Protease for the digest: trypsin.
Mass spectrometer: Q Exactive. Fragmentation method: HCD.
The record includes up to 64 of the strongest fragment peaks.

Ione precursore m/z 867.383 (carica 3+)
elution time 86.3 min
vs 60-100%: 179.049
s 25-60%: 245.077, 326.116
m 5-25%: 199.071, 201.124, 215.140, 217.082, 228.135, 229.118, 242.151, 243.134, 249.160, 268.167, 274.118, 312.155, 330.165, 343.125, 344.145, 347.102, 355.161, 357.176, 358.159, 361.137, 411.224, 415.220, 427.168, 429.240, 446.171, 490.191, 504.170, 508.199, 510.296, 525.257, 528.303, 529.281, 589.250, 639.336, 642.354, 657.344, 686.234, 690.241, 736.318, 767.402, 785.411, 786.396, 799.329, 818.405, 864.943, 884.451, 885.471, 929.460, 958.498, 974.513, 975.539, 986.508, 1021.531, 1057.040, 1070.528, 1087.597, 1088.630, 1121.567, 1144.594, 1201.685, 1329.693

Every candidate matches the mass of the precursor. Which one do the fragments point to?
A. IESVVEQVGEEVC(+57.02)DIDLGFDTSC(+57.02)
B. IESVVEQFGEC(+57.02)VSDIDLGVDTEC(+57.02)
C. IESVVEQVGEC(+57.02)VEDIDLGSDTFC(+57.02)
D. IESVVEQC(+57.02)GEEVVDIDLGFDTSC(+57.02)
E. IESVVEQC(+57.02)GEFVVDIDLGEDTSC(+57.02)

Best fit: C
Looking at matched b and y ions, we get 10 for A, 7 for B, 12 for C, 9 for D and 7 for E.

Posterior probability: 0.99
Annotation: y1 +C(+57.02) = 179.049, y2 +F = 326.116, y3 +T = 427.168, y6 +GSD = 686.234, y7 +L = 799.329, b2 +IE = 243.134, b3 +S = 330.165, b4 +V = 429.240, b5 +V = 528.303, b6 +E = 657.344, b7 +Q = 785.411, b10 +VGE = 1070.528, b3-H2O = 312.155, b4-H2O = 411.224, b5-H2O = 510.296, b6-H2O = 639.336, b7-H2O = 767.402, a2 = 215.140, int(ES-H2O) = 199.071, int(VE-CO) = 201.124, int(ES) = 217.082, int(QV) = 228.135, int(VE) = 229.118, int(ED) = 245.077, int(VED) = 344.145, int(GEC(+57.02)) = 347.102, int(VEQ) = 357.176, int(EDI) = 358.159, int(GSDT) = 361.137, int(ESVV) = 415.220, int(VGEC(+57.02)) = 446.171